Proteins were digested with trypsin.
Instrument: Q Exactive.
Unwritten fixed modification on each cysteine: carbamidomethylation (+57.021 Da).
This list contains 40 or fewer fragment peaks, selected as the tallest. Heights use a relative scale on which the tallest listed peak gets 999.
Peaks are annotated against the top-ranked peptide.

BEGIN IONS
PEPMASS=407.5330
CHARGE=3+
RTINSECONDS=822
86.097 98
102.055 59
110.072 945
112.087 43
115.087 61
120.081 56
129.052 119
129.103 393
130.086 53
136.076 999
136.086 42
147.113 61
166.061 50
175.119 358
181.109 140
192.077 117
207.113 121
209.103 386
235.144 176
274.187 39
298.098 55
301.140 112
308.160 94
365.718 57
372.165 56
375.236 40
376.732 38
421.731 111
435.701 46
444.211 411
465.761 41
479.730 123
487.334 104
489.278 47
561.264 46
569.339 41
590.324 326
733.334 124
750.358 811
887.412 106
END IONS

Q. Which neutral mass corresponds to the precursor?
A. A neutral mass of 1219.577 Da follows from (m/z − 1.00728) × 3.

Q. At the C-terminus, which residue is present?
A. Arginine [R].

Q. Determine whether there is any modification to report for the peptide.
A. Nope.

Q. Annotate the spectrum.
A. 175.119 y1 +R, 274.187 y2 +V, 375.236 y3 +T, 489.278 y4 +N, 590.324 y5 +T, 750.358 y6 +C, 887.412 y7 +H, 444.211 y7++, 479.730 y8++ +A, 561.264 y9++ +Y, 733.334 y6-NH3, 435.701 y7-NH3++, 235.144 a2, 181.109 AH-CO internal, 209.103 AH internal, 298.098 HC internal, 372.165 YAH internal, 110.072 immonium H, 112.087 immonium R-NH3, 136.076 immonium Y

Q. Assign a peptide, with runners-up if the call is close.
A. VYAHCTNTVR 99%

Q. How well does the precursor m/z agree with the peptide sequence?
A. Error in ppm: +0.3 (calculated m/z 407.5329).

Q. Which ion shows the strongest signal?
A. The signal at m/z 136.076 corresponds to immonium Y, namely the immonium ion of tyrosine.

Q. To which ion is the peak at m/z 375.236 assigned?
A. m/z 375.236 is identified as y3, representing the last 3 residues (TVR), charge 1+.

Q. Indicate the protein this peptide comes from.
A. Heparanase (DPMN_166276, A0A9D4EYP1), residues 425 to 434.